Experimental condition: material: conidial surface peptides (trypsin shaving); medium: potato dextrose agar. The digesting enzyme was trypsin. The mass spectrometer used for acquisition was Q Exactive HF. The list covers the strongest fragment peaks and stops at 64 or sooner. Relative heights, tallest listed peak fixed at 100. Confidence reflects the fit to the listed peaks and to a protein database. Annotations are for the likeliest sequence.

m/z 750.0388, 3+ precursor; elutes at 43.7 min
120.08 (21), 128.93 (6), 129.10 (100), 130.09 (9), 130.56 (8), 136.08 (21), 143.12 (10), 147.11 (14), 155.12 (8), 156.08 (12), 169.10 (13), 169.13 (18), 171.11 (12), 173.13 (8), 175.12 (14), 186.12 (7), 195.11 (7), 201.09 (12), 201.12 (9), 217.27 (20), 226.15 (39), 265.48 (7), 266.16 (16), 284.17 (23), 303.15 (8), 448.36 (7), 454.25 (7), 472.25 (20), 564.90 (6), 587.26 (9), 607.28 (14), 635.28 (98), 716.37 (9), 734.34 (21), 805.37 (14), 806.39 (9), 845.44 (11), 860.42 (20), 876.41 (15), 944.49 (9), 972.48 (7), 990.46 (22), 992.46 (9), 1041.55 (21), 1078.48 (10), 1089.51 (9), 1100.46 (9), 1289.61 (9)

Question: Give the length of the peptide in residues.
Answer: Length: 20 residues.

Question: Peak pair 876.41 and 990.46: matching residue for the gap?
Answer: A residue mass of 114.04, that of asparagine (N), matches the observed gap of 114.05.

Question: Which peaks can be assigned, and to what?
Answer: y1 +K at 147.11 | y2 +H at 284.17 | y4 +ST at 472.25 | y5 +D at 587.26 | y6 +F at 734.34 | y7 +A at 805.37 | y8 +A at 876.41 | y9 +N at 990.46 | y10 +V at 1089.51 | y12 +AE at 1289.61 | b5 at 635.28 | b7 +PK at 860.42 | y1-H2O at 129.10 | y1-NH3 at 130.09 | y2-H2O at 266.16 | b2-NH3 at 303.15 | immonium F at 120.08 | immonium Y at 136.08

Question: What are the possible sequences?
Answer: YRDAEPKVAEVNAAFDSTHK (0.99)

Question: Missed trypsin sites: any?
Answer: 2 found, after R2 and K7.

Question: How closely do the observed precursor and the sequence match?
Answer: The error is +1.1 ppm relative to the theoretical m/z of 750.0379.